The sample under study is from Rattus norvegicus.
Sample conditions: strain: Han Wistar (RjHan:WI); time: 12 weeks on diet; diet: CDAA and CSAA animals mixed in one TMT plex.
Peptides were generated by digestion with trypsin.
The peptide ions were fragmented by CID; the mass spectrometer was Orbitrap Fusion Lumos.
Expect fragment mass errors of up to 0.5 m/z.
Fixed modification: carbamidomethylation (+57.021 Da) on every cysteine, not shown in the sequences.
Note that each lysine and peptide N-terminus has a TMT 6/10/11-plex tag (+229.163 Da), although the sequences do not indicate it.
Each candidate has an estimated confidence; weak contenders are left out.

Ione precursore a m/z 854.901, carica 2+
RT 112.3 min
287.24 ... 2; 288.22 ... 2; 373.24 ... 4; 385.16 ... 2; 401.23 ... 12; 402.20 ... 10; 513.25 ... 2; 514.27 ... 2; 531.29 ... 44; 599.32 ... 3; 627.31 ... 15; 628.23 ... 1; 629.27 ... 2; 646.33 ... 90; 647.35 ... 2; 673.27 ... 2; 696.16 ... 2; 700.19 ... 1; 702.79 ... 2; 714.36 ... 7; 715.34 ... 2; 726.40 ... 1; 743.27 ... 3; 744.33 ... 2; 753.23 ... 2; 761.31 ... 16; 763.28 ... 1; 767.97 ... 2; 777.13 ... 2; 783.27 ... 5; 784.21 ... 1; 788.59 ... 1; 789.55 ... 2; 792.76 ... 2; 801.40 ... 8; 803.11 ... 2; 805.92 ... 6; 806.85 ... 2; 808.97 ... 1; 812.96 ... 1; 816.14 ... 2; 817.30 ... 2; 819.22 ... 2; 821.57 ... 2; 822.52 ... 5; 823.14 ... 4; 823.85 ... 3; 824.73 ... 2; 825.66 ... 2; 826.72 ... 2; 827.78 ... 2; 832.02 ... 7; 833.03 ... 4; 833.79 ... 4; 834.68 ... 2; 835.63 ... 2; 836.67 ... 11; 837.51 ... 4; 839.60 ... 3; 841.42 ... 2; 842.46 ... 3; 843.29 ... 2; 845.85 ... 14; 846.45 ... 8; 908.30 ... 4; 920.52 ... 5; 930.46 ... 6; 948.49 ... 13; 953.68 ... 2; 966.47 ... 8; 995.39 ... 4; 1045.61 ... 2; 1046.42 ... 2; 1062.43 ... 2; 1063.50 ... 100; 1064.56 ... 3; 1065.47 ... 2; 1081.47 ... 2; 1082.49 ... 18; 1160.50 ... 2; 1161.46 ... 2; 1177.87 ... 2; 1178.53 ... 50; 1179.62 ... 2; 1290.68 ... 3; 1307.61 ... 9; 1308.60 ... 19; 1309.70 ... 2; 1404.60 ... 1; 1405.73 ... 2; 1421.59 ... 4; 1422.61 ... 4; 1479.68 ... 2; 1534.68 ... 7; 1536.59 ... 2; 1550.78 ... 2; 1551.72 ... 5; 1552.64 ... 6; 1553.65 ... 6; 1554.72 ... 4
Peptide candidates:
1. GNPESSFN[Deamidated]DENLR [99%]
Modified residues: deamidation on N8
Calculated monoisotopic mass: 1707.7903 Da
Share of listed intensity explained: 70%
Bond coverage: 11 of 12
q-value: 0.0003
Observed mass: 1707.787 Da
Order not shown by the fragments: P3-E4
Peak assignments:
287.24,b1
373.24,a2
385.16,y3-NH3
401.23,b2
513.25,y4-H2O
531.29,y4
599.32,a4
627.31,b4
629.27,y5-NH3
646.33,y5
647.35,y5 M+1
714.36,b5
715.34,b5 M+1
743.27,y6-H2O
761.31,y6
801.40,b6
845.85,parent-H2O++
920.52,a7
930.46,b7-H2O
948.49,b7
995.39,y8
1063.50,b8
1082.49,y9
1178.53,b9
1179.62,b9 M+1
1307.61,b10
1308.60,y11
1309.70,y11 M+1
1421.59,b11
1534.68,b12